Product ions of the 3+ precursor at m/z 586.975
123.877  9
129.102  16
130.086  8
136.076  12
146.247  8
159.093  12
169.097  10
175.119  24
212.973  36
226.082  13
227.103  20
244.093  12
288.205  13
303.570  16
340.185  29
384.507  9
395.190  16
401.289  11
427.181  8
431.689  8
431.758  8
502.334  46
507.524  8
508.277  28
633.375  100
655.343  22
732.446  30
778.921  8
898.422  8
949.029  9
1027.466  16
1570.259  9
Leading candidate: PAPEIFENEVMTLLR, confident
Theoretical neutral mass: 1757.9022 Da | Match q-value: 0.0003 | Source protein: Succinate dehydrogenase assembly factor 2, mitochondrial (SDHAF2, Q3ZBC2) | Observed mass: 1757.903 Da | Order not fixed by the main ion series: P1-A2, P3-E4, E7-N8
Fragment matches:
169.097 → b2
175.119 → y1
226.082 → internal-EN-H2O
227.103 → internal-PE
244.093 → internal-EN
288.205 → y2
340.185 → internal-PEI
395.190 → b4
401.289 → y3
502.334 → y4
508.277 → b5
633.375 → y5
655.343 → b6
732.446 → y6
898.422 → b8
1027.466 → b9

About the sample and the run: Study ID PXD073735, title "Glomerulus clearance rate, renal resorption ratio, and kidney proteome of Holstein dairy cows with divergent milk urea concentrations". The origin of the sample is Bos taurus. Recorded for this sample: strain: German Holstein; material: kidney cortex and medulla; medium: total mixed ration, 15% crude protein. The digest was prepared with trypsin. Mass spectrometer used: Q Exactive HF.